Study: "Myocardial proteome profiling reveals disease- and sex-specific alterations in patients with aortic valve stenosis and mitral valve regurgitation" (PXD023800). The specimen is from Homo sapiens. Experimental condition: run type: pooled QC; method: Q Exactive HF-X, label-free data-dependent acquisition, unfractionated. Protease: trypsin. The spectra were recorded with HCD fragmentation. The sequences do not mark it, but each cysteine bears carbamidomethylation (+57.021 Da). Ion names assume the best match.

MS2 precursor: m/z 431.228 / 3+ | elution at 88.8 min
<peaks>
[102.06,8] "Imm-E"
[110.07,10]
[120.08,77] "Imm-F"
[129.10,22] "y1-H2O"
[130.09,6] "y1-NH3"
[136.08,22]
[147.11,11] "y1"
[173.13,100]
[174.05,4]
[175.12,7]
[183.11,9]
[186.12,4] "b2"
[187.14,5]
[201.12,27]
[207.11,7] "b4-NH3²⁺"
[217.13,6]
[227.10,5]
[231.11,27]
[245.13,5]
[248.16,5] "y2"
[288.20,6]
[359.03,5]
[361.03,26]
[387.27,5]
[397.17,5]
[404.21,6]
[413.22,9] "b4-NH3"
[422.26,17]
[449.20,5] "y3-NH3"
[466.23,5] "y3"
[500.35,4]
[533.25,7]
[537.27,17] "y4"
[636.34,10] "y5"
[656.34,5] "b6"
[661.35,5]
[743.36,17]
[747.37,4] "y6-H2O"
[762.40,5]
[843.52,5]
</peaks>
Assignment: GKPFPEVAW[+31.9898]TK - strong, 90%
Modified residues: dioxidation on W9
Elemental formula: C61H90N14O17
Intensity explained: 36%
Observed mass: 1290.662 Da
Order not shown by the fragments: G1-K2, P3-E6